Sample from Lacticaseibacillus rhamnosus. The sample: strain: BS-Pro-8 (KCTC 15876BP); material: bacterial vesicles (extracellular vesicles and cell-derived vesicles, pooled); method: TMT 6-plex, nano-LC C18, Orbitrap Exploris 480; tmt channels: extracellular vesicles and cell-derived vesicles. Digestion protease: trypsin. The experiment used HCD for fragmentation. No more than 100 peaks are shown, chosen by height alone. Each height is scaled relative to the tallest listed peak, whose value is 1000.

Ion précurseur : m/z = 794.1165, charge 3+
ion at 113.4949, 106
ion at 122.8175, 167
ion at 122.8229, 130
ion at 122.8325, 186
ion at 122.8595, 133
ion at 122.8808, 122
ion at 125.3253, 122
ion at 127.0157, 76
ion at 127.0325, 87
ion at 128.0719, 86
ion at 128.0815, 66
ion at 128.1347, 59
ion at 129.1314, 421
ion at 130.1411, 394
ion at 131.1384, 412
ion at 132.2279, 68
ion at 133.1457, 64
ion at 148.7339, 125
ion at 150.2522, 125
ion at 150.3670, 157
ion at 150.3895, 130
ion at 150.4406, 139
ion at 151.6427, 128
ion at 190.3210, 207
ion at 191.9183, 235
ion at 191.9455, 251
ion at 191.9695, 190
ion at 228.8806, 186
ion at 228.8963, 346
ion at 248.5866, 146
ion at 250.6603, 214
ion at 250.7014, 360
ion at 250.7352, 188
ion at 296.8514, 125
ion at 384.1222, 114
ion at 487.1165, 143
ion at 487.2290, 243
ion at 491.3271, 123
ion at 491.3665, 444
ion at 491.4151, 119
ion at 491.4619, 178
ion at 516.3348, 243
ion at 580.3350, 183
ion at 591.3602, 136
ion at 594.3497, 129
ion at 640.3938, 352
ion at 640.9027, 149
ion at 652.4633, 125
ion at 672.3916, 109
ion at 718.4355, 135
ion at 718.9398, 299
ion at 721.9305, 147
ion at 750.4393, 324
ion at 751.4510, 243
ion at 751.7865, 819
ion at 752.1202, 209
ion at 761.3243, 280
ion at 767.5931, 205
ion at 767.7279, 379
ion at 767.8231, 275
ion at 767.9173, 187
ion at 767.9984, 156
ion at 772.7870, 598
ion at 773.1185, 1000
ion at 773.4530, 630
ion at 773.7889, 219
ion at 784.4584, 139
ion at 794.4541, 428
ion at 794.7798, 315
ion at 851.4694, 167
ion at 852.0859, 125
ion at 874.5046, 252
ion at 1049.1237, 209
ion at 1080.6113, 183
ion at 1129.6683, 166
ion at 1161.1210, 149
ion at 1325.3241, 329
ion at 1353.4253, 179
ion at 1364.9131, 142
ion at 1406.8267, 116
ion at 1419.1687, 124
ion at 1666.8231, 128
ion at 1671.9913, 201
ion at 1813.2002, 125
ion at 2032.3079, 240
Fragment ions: y3 580.3350; y5 750.4393; b6^2+ 594.3497; b8^2+ 672.3916; b9^2+ 721.9305; b12^2+ 851.4694; y3-CH4SO 516.3348; y7-CH4SO 874.5046; y10-CH4SO 1129.6683; parent-CH4SO^3+ 772.7870; reporter ion 128.1347; reporter ion 129.1314; reporter ion 130.1411; reporter ion 131.1384; parent-CH4SO^3+ 13C 773.1185; parent-CH4SO^3+ 13C2 773.4530; parent-CH4SO^3+ 13C3 773.7889
First choice: (tmt)-M(ox)DK(tmt)PQIGVVGMAVM(ox)GK(tmt) - strong, 90%
Elemental formula: C95[13C]12H185N22[15N]3O28S3 | Monoisotopic mass: 2379.3297 Da | Bond coverage: 6 of 15